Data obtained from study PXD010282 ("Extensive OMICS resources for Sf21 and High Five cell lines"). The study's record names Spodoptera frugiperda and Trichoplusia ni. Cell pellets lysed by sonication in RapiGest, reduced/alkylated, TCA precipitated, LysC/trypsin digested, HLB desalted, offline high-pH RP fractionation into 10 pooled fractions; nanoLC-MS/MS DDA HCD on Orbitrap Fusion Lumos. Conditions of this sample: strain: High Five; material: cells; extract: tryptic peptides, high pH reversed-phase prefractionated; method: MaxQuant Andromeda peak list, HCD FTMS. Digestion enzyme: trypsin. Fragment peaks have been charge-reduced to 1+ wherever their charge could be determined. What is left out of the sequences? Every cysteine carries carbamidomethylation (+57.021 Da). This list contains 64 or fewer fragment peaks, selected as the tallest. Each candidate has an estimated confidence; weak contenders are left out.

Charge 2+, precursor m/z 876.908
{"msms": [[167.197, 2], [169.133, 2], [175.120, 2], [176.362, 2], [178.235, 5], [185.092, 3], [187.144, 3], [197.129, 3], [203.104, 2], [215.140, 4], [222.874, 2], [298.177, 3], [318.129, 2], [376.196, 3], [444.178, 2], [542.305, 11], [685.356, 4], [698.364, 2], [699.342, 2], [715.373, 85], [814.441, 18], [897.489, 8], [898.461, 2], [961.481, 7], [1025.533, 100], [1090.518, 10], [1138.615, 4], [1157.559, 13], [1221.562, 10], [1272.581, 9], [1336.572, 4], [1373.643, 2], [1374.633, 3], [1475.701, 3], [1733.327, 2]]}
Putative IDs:
  LTTTDMEM(ox)VPLENSR 99%
Modified residues: oxidation on M8; Theoretical neutral mass: 1751.8070 Da; Neutral mass: 1751.801 Da; Order not shown by the fragments: L1-T2, P10-E12, N13-S14
Peak assignments:
m/z 715.373: y6
m/z 814.441: y7
m/z 1157.559: y10-CH4SO
m/z 1221.562: y10
m/z 1090.518: y9
m/z 961.481: y8
m/z 215.140: b2
m/z 1336.572: y11
m/z 187.144: a2
m/z 197.129: b2-H2O
m/z 298.177: b3-H2O
m/z 185.092: internal-TT-H2O
m/z 376.196: y3
m/z 318.129: internal-TTD
m/z 1373.643: y12-CH4SO
m/z 203.104: internal-TT
m/z 175.120: y1